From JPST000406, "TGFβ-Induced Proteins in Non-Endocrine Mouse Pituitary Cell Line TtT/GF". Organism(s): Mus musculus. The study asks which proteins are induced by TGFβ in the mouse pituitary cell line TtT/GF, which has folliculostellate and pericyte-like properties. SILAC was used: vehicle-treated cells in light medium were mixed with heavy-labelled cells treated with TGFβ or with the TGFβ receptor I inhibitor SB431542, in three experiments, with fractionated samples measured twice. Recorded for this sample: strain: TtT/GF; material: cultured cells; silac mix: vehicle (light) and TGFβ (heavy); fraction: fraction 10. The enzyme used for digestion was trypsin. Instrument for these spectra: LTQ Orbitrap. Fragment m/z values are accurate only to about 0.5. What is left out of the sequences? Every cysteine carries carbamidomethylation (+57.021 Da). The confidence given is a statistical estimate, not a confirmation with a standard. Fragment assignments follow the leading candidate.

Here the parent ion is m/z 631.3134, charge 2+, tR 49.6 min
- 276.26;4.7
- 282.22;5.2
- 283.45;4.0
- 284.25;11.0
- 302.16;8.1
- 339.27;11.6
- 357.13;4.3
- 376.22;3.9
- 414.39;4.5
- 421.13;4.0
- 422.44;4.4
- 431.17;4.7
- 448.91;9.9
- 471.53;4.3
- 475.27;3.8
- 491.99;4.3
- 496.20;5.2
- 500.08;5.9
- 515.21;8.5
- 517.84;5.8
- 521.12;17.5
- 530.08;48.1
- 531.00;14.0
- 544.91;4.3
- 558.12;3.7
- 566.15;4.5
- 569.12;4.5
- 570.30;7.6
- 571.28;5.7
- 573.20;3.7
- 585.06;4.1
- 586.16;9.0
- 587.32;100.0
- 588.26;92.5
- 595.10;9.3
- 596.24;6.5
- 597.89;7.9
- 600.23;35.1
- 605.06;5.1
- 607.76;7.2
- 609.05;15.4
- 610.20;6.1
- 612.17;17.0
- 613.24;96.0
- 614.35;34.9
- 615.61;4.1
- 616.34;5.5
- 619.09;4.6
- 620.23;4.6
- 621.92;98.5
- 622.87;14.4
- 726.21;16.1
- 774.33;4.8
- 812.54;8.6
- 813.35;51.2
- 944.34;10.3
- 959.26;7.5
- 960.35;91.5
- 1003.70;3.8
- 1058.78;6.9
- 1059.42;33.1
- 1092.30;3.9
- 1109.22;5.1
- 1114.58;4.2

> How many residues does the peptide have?
11 residues long.

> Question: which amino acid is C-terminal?
K = lysine.

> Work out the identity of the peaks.
282.22 is y2, 339.27 is y3, 566.15 is y5, 726.21 is y6, 813.35 is y7, 960.35 is y8, 1059.42 is y9, 530.08 is y9++, 302.16 is b3, 448.91 is b4, 521.12 is y9-H2O++, 431.17 is b4-H2O, 1092.30 is b10-NH3, 421.13 is a4, 621.92 is precursor-H2O++

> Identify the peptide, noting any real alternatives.
TTVFSCNLGEK[Label:13C(6)]
P(correct): 99%

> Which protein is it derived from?
Fatty acid-binding protein 5 (Fabp5, Q05816), residues 62 to 72.

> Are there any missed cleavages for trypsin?
There are none.